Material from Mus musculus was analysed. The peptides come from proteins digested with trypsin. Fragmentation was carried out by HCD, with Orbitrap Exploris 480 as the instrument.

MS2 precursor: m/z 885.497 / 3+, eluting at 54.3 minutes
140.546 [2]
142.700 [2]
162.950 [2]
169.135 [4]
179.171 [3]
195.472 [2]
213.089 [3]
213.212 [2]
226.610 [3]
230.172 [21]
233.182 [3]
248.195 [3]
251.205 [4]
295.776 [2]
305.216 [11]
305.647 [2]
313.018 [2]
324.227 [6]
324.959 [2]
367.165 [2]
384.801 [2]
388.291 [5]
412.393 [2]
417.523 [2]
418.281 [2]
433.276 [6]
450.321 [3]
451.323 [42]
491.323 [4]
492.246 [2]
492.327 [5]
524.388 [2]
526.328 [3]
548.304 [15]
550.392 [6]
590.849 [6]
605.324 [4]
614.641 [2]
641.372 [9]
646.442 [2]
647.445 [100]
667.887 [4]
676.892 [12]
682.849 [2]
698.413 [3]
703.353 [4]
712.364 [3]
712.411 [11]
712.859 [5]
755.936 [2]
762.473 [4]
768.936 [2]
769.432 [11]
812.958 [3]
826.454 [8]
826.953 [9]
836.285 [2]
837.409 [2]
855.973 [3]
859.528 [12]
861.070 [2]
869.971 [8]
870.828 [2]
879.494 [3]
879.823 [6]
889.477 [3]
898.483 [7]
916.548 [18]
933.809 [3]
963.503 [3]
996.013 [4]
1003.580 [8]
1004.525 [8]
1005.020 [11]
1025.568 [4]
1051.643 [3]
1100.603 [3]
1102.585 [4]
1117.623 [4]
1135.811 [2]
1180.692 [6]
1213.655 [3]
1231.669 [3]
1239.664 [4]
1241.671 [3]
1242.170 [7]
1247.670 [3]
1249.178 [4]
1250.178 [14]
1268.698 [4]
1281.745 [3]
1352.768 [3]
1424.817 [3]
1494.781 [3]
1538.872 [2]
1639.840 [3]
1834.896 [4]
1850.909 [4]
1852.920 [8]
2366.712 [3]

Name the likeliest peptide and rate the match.
  (+304.21)-QDAK(+304.21)ETAANNSGPDPVK(+304.21), probability 0.99

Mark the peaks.
451.323,y1
550.392,y2
647.445,y3
324.227,y3++
762.473,y4
859.528,y5
916.548,y6
1003.580,y7
1117.623,y8
1231.669,y9
433.276,b1
548.304,b2
1051.643,b4
526.328,b4++
1180.692,b5
590.849,b5++
1281.745,b6
641.372,b6++
1352.768,b7
676.892,b7++
712.411,b8++
769.432,b9++
826.454,b10++
869.971,b11++
898.483,b12++
1004.525,b14++
1102.585,b16++
1100.603,y8-NH3
1213.655,y9-H2O
667.887,b7-H2O++
889.477,b12-H2O++
996.013,b14-NH3++
879.494,prec-H2O+++
879.823,prec-NH3+++
213.089,internal PD
367.165,internal GPDP
305.216,tag ion
826.953,b10++ isotope
1005.020,b14++ isotope

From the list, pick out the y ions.
y1, y2, y3, y4, y5, y6, y7, y8 and y9.

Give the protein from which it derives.
MAP7 domain-containing protein 1 (Map7d1, A2AJI0), residues 736 to 752.

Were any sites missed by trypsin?
1; cleavage was missed after K4.